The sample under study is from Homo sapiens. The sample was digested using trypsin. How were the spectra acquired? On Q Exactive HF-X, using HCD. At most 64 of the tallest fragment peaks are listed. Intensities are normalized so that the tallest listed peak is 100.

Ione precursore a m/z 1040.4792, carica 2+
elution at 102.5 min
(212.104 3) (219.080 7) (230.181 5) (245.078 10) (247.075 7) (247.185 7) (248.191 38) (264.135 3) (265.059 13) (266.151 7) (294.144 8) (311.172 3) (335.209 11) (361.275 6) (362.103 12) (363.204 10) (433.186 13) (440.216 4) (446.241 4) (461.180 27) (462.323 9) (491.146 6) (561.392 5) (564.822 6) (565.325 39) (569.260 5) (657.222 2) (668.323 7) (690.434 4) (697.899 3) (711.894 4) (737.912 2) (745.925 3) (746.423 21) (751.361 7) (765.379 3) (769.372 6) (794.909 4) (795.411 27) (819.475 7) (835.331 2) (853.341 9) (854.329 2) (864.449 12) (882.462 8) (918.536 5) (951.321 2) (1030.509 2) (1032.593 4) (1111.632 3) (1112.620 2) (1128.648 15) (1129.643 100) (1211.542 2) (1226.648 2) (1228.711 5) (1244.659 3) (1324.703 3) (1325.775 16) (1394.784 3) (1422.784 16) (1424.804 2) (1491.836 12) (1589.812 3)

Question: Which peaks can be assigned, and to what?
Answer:
248.19 y2
361.28 y3
462.32 y4
561.39 y5
690.43 y6
819.48 y7
1032.59 y9
1129.64 y10
565.33 y10 2+
1228.71 y11
1325.78 y12
1589.81 y14
795.41 y14 2+
247.08 b2
362.10 b3
491.15 b4
951.32 b8
230.18 y2-H2O
1111.63 y10-H2O
1112.62 y10-NH3
1394.78 y13-H3PO4
697.90 y13-H3PO4 2+
1491.84 y14-H3PO4
746.42 y14-H3PO4 2+
657.22 b6-H3PO4
853.34 b8-H3PO4
219.08 a2
212.10 internal PN
245.08 internal DE
265.06 internal PS(+79.97)
311.17 internal VPN
440.22 internal PNVE
461.18 internal PS(+79.97)PV
569.26 internal PNVEE
668.32 internal PNVEEV

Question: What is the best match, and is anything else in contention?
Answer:
1. DMDEPS(+79.97)PVPNVEEVTLPK(+4.03)	confident

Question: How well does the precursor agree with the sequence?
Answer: With a calculated m/z of 1040.4783, the error comes to +0.8 ppm.

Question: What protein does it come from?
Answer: SWI/SNF complex subunit SMARCC2 (SMARCC2, Q8TAQ2), residues 342 to 359.

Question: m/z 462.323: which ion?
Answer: For m/z 462.323, the assignment is y4: the last 4 residues (TLPK), charge 1+.

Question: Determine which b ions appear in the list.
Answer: b2, b3, b4 and b8.